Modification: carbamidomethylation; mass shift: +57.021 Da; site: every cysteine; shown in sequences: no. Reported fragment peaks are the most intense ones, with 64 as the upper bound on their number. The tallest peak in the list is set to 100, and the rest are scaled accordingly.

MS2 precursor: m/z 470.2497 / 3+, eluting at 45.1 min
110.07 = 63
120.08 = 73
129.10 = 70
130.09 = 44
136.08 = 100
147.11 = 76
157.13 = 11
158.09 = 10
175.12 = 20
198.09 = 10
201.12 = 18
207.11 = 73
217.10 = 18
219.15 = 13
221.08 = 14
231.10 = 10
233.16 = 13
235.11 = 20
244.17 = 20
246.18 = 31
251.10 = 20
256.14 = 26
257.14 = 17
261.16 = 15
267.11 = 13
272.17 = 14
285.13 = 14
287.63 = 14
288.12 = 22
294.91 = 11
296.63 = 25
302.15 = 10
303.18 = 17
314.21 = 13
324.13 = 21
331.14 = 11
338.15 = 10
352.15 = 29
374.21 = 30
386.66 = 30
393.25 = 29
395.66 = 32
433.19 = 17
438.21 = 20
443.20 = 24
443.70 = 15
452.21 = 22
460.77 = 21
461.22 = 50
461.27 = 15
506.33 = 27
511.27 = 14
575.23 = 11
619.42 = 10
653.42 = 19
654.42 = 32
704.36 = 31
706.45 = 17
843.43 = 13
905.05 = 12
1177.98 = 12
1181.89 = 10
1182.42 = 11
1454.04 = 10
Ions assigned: imm. H at 110.07, imm. F at 120.08, y1-H2O at 129.10, y1-NH3 at 130.09, y1 at 147.11, b4^2+ at 231.10, y2 at 246.18, b2 at 267.11, b5^2+ at 288.12, internal-SII at 314.21, b3 at 324.13, b6^2+ at 352.15, b7-H2O^2+ at 386.66, y3 at 393.25, b7^2+ at 395.66, b8-H2O^2+ at 443.20, b8^2+ at 452.21, y4 at 506.33, b5 at 575.23, y5 at 619.42, y6 at 706.45
Candidates, best first:
1) (ac)-SHGHNQSIIFVK	0.99
Mods: acetylation on the N-terminus
Theoretical neutral mass: 1407.7259 Da
Error: +1.0 ppm
Explained intensity: 44%
Bond coverage: 10 of 11
Protein's organism: Phaffia rhodozyma
Observed mass: 1407.727 Da

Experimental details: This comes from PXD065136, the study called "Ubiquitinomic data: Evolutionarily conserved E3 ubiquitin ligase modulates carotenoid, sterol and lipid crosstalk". Species sampled: Phaffia rhodozyma. Experimental condition: strain: CBS 6938; genotype: wild type; material: cells; time: 12 h culture; extract: K-ε-GG ubiquitin remnant peptide enrichment. Digest: trypsin. Which instrument and fragmentation? Q Exactive HF-X and HCD.